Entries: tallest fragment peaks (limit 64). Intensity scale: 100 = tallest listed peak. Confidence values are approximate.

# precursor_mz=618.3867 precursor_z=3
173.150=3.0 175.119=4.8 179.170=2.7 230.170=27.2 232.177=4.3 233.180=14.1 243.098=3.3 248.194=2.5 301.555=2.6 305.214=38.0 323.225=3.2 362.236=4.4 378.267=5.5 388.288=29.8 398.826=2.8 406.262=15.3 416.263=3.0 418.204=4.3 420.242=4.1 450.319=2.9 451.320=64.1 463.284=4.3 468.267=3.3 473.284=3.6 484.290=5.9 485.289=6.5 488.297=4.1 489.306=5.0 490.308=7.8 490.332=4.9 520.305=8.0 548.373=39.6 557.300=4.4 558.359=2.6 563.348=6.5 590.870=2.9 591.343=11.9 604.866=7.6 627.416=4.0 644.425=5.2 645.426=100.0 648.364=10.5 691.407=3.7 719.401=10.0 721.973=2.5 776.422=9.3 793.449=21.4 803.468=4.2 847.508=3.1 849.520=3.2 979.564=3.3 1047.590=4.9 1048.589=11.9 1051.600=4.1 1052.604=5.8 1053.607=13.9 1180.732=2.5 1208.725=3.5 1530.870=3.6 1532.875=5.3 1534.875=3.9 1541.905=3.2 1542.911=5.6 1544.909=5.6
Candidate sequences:
#1 [+304.2071]-TGGAGAGK[+304.2071]PPK[+304.2071] (firm, 99%)
PTMs: a TMTpro tag on the N-terminus, a TMTpro tag on K8 and a TMTpro tag on K11
Formula: C64[13C]21H144N16[15N]6O22
Precursor mass error: +1.6 ppm
Matched intensity: 56%
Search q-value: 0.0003
Precursor neutral mass: 1852.138 Da
Explained peaks:
305.214: tag ion
378.267: a1
406.262: b1
451.320: y1
463.284: b2
490.332: internal GK[+304.2071]
520.305: b3
548.373: y2
563.348: a4
591.343: b4
604.866: b8(2+)
627.416: y3-18
645.426: y3
648.364: b5
691.407: a6
719.401: b6
776.422: b7
1180.732: a8
1208.725: b8

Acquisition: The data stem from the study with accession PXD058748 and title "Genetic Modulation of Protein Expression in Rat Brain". Sample: Rattus norvegicus. Sample details: material: whole brain. Peptides were produced with trypsin as the protease. MS instrument: Orbitrap Fusion | fragmentation: HCD.